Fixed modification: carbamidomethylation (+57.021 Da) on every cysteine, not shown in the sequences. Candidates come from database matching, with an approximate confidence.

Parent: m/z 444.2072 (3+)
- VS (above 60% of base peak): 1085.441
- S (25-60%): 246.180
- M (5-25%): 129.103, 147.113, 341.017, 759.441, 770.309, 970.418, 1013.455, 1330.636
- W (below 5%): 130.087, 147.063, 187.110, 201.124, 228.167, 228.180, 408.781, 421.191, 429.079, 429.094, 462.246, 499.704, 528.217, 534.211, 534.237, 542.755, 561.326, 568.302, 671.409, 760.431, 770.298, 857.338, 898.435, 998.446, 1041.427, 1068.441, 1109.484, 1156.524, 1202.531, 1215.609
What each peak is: y(1) +K 147.11 | y(2) +V 246.18 | y(5) +VTD 561.33 | y(10) 1215.61 | b(6) 770.30 | b(8) +VT 970.42 | b(9) +D 1085.44 | y(1)-H2O 129.10 | y(1)-NH3 130.09 | y(9)-H2O++ 542.76 | a(2) 201.12
Putative IDs:
* DLQFVEVTDVK with a calcium ion in place of two protons (+37.947 Da) (unlocalised) (80%)
Observed mass: 1329.600 Da

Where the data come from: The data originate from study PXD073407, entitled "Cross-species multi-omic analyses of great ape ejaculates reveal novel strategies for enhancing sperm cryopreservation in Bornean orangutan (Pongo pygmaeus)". The study covers Pan troglodytes and Pongo pygmaeus. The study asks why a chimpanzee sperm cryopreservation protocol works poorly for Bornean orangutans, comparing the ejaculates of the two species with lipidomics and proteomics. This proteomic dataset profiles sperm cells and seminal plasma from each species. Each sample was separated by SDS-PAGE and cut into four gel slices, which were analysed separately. Recorded for this sample: material: seminal plasma. Protease for the digest: trypsin. Data acquired on Orbitrap Fusion.